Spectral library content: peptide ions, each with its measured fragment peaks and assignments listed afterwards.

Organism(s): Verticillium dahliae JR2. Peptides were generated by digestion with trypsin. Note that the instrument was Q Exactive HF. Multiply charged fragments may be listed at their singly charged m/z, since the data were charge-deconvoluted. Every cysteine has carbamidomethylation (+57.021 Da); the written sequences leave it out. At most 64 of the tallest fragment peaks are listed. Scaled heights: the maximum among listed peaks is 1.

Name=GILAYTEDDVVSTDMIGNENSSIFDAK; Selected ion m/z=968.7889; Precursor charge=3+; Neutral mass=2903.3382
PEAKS
1181.541=1.00 y11;284.197=0.41 b3;480.247=0.37 y4;1164.508=0.25 y11-NH3;1124.520=0.24 y10;
1077.509=0.22 b10;881.443=0.22 y8;325.186=0.20;333.177=0.19 y3;767.399=0.18 y7;
218.151=0.18 y2;355.234=0.16 b4;1294.620=0.13 y12;1010.474=0.13 y9;680.356=0.12 y6;
304.113=0.12 int STD;593.325=0.11 y5;978.433=0.10 b9;239.176=0.09;286.102=0.09 int STD-H2O;
1728.769=0.08 y16;1176.576=0.08 b11;222.640=0.08;907.407=0.08;1498.772=0.08;
1295.608=0.07;490.298=0.07;518.296=0.07 b5;653.312=0.07;1059.500=0.05 b10-H2O;
1729.746=0.05;864.418=0.05 y8-NH3;1158.560=0.05 b11-H2O;928.971=0.04;882.435=0.04;
863.415=0.04 b8;405.213=0.04;660.289=0.04;964.423=0.04;1276.600=0.04 y12-H2O;
1570.060=0.04;992.452=0.03 y9-H2O;1569.673=0.03;893.385=0.03;652.319=0.03;
1147.504=0.03;580.319=0.03;227.103=0.03;1163.525=0.03 y11-H2O;1167.578=0.03;
995.480=0.03;1479.706=0.03 b14;1060.484=0.03;624.212=0.03;726.369=0.03;
1540.703=0.03 y14;360.104=0.03 int EDD;1006.460=0.03;1166.542=0.03;1107.470=0.03;
217.135=0.02;1143.537=0.02;403.178=0.02;658.325=0.02
How sure: secure

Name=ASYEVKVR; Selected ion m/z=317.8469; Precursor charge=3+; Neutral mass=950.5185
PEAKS
223.108=1.00;630.393=0.94 y5;517.309=0.69;633.374=0.68;136.076=0.55 Y immonium;
402.282=0.42 y3;175.120=0.34 y1;86.097=0.33;249.160=0.20;129.102=0.19;
131.082=0.18 a2;251.102=0.17;571.366=0.15;204.134=0.13;440.749=0.12 y7^2;
397.231=0.11 y6^2;74.061=0.10;159.076=0.10 b2;130.086=0.10;397.305=0.10;
431.305=0.10;274.188=0.10 y2;83.061=0.09;147.113=0.08;113.071=0.05;
70.066=0.05;84.081=0.04 K-NH3 immonium;157.097=0.04;259.158=0.04;210.025=0.04;
120.081=0.04;188.071=0.03;72.082=0.03 V immonium;175.104=0.03;178.086=0.03;
500.280=0.03;224.179=0.03;158.092=0.03 y1-NH3;82.927=0.03;178.053=0.03;
91.205=0.03;271.541=0.02;73.873=0.02;69.454=0.02
How sure: secure

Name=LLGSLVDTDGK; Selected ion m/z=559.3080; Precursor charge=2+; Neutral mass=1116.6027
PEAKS
86.097=1.00 L/I immonium;199.181=1.00 a2;891.442=0.69 y9;227.176=0.27 b2;634.305=0.21 y6;
535.237=0.21 y5;420.208=0.18 y4;204.135=0.16 y2;240.134=0.13 int LGS-H2O;143.118=0.10 int LG-CO;
258.144=0.10 int LGS;129.102=0.10 y1-H2O;1004.520=0.10 y10;215.139=0.10;120.081=0.09;
319.161=0.09 y3;747.392=0.08 y7;197.129=0.08;171.113=0.07 int LG;157.134=0.07;
600.333=0.07;288.203=0.06;147.113=0.06 y1;946.502=0.06;873.436=0.06 y9-H2O;
84.082=0.06 K-NH3 immonium;175.120=0.05;834.416=0.05 y8;226.120=0.05;357.214=0.05 int GSLV;
185.129=0.05;353.220=0.05 b4-H2O;602.383=0.04;136.077=0.04;788.414=0.03;
371.232=0.03 b4;275.171=0.03;305.337=0.03;201.124=0.02 int SL;83.761=0.02;
173.129=0.02 int SL-CO;110.072=0.02;284.198=0.02 b3;388.256=0.02;260.143=0.02;
225.123=0.02;874.470=0.02;130.086=0.02 y1-NH3;517.225=0.02 y5-H2O;159.077=0.02;
402.195=0.02 y4-H2O;314.173=0.02;185.165=0.02;187.145=0.02;216.098=0.01;
84.045=0.01;205.136=0.01 y2+i;325.187=0.01;187.107=0.01 y2-NH3;555.284=0.01;
186.122=0.01;80.284=0.01;246.181=0.01;145.097=0.01
How sure: secure

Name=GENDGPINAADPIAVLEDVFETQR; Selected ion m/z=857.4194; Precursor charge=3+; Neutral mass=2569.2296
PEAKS
1023.474=1.00 y8;680.335=0.88 y5;894.432=0.79 y7;1136.557=0.68 y9;777.371=0.52;
779.407=0.48 y6;533.268=0.38 y4;404.225=0.33 y3;1306.659=0.30 y11;1335.615=0.30 b14;
1235.624=0.29 y10;1054.443=0.24 b11;183.149=0.19 int PI-CO;1036.421=0.19 b11-H2O;1151.494=0.18 b12;
282.182=0.17 int PIA;1005.448=0.16 y8-H2O;358.160=0.16 int LED;868.381=0.10 b9;1434.655=0.10;
1318.590=0.10 b14-NH3;215.139=0.10 int LE-CO;582.282=0.10;243.134=0.09 int LE;653.320=0.09;
1025.468=0.09;1055.430=0.08;1264.571=0.08 b13;1138.547=0.08;666.276=0.08 b7-NH3;
922.386=0.08 b10-NH3;372.150=0.08 int NAAD;683.293=0.07 b7;211.143=0.07 int PI;213.159=0.07 int VL;
397.206=0.06 int ADPI;303.178=0.06 y2;663.311=0.06 y5-NH3;185.164=0.06 int VL-CO;325.187=0.06 int PIN;
187.072=0.05 b2;851.350=0.05 b9-NH3;457.226=0.05 int VLED;515.258=0.05 y4-H2O;416.139=0.05 b4;
639.303=0.05;539.279=0.05;682.330=0.05;468.243=0.04;877.396=0.04 y7-NH3;
381.248=0.03 int PIAV;387.198=0.03 y3-NH3;797.345=0.03 b8;662.319=0.03 y5-H2O;738.391=0.03;
222.765=0.03;1337.607=0.03;222.741=0.03;226.119=0.03;939.404=0.03 b10;
567.314=0.02;1118.523=0.02;754.340=0.02;1381.687=0.02
How sure: secure

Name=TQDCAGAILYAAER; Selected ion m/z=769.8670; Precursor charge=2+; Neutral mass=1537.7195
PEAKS
963.526=1.00 y9;1309.620=0.99 y12;722.384=0.55 y6;230.114=0.53 b2;835.468=0.51 y7;
1034.563=0.51 y10;1194.595=0.43 y11;609.300=0.38 y5;119.082=0.36;345.140=0.29 b3;
906.506=0.24 y8;446.235=0.23 y4;195.077=0.21;175.119=0.21 y1;375.199=0.13 y3;
212.103=0.08 b2-H2O;244.093=0.08 int QD;328.113=0.07 b3-NH3;362.168=0.07;256.092=0.07;
327.130=0.07 b3-H2O;387.096=0.07;276.065=0.06 int DC;475.161=0.06 int QDCA;304.161=0.06 y2;
515.155=0.05;686.253=0.05 b7-H2O;558.194=0.05 b5-H2O;404.123=0.05 int QDC;505.171=0.04 b4;
202.118=0.04 a2;586.191=0.04;310.103=0.04;178.050=0.04;710.344=0.03 y13-H2O^2;
588.241=0.03;704.261=0.03 b7;360.133=0.03 int CAGA;136.076=0.03 Y immonium;615.215=0.03 b6-H2O;
267.062=0.03;347.102=0.03 int DCA;129.102=0.03;1420.634=0.03;256.128=0.03;
213.087=0.03 b2-NH3;710.835=0.03 y13-NH3^2;477.178=0.03 a4;669.228=0.03;232.074=0.03 int CA;
133.061=0.03;289.097=0.02 int CAG;186.087=0.02;576.207=0.02 b5;367.123=0.02;
414.159=0.02;487.160=0.02 b4-H2O;226.082=0.02;467.188=0.02;429.207=0.02 y4-NH3;
458.133=0.02;450.161=0.02;133.043=0.02 C(cam) immonium;430.139=0.02
How sure: secure

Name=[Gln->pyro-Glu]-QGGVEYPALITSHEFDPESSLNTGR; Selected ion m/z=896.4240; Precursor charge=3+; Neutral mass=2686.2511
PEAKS
2071.010=1.00 y19;1791.844=0.91;297.156=0.86 a4;960.475=0.83 y9;325.150=0.48 b4;
454.193=0.40 b5;1773.832=0.29;1222.574=0.20 y11;1111.540=0.18;2234.062=0.17 y20;
1351.599=0.14 y12;282.180=0.14 int PAL;1117.548=0.13 y20^2;1663.748=0.12;734.381=0.12 y7;
1075.506=0.11 y10;1902.905=0.09 y17;1676.750=0.08 y15;1575.706=0.07 y14;1488.659=0.07;
286.140=0.06 int GVE;2052.992=0.06 y19-H2O;1488.679=0.05 y13;717.282=0.05;1274.608=0.05;
838.877=0.05 y15^2;617.257=0.05 b6;229.118=0.05 int VE;1053.530=0.05;1677.728=0.05;
447.230=0.05 y4;395.265=0.05 int PALI;996.514=0.04;849.443=0.04;943.456=0.04 y9-NH3;
1182.057=0.04 y21^2;835.416=0.04;202.083=0.04;1182.574=0.04 b12-NH3;301.152=0.04;
228.134=0.04 int LN;1973.957=0.04 y18;367.270=0.04;878.893=0.04;830.362=0.03 y15-NH3^2;
647.347=0.03 y6;426.200=0.02 a5;881.414=0.02 b9-NH3;227.103=0.02 int PE;1561.723=0.02;
1014.492=0.02;560.317=0.02 y5;445.245=0.02 int YPAL;823.378=0.02;1152.588=0.02;
942.466=0.02 y9-H2O;720.403=0.02;863.423=0.02 y8;325.192=0.02;1173.073=0.02 y21-H2O^2;
714.312=0.02 b7;793.362=0.02;1104.589=0.02;589.262=0.02 a6
How sure: secure